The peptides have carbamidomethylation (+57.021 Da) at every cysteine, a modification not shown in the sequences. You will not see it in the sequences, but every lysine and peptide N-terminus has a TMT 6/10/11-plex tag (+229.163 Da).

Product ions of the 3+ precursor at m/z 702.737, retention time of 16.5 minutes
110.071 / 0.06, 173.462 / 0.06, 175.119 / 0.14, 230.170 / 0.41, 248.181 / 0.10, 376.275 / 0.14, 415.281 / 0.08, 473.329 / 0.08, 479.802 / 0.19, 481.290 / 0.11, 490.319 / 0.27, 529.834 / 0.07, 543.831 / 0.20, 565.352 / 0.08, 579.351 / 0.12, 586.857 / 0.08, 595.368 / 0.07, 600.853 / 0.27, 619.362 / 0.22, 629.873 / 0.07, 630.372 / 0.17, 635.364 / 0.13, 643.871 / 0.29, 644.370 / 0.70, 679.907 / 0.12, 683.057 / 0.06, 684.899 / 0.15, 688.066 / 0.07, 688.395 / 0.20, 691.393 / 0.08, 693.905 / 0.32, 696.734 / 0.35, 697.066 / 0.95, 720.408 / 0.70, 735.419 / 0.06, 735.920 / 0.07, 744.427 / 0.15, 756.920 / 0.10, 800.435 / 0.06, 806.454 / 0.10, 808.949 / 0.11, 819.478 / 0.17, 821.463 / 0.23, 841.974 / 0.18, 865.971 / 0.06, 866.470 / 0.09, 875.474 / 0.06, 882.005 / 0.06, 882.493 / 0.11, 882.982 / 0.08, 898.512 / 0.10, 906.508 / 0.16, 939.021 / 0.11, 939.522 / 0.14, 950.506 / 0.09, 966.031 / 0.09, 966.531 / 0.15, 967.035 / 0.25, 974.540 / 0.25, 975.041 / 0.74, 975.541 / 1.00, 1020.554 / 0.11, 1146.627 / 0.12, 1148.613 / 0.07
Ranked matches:
* LKEEQNSVTENK [near certain, 99%]
Molecular formula: C82[13C]12H159N20[15N]3O30 | Monoisotopic mass: 2105.1937 Da | Explained intensity: 51% | Bond coverage: 9 of 11 | From protein: Uncharacterized protein C19orf18 (C19orf18, Q8NEA5) | Location: 191-202 | Neutral mass: 2105.189 Da | Order not shown by the fragments: L1-E3
Fragment matches:
230.170  cleaved tag
376.275  y(1)
415.281  b(3)^2
479.802  b(4)^2
490.319  y(2)
543.831  b(5)^2
600.853  b(6)^2
619.362  y(3)
635.364  b(7)-18^2
644.370  b(7)^2
684.899  b(8)-18^2
693.905  b(8)^2
696.734  parent-18^3
697.066  parent-17^3
720.408  y(4)
735.419  b(9)-18^2
735.920  b(9)-17^2
744.427  b(9)^2
800.435  b(10)-17^2
808.949  b(10)^2
819.478  y(5)
865.971  b(11)^2
866.470  b(11)^2 M+1
906.508  y(6)
1020.554  y(7)
1148.613  y(8)
Probable second peptide in the scan: DTGKTPVEPEVAIHR, charge 3, m/z 703.07; its peaks: y(1) 175.119, y(5) 595.368, y(7) 821.463, y(8) 950.506, y(10) 1146.627

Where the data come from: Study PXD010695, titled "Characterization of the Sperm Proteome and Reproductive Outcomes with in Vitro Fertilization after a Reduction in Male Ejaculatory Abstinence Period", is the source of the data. Sampled organism(s): Homo sapiens. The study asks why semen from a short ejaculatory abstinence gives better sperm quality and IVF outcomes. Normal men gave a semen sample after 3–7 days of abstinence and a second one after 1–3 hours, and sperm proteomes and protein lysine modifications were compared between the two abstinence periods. The sample: material: sperm from semen; clinical group: normal. The peptides come from proteins digested with trypsin. Spectra were recorded on Orbitrap Fusion using HCD fragmentation.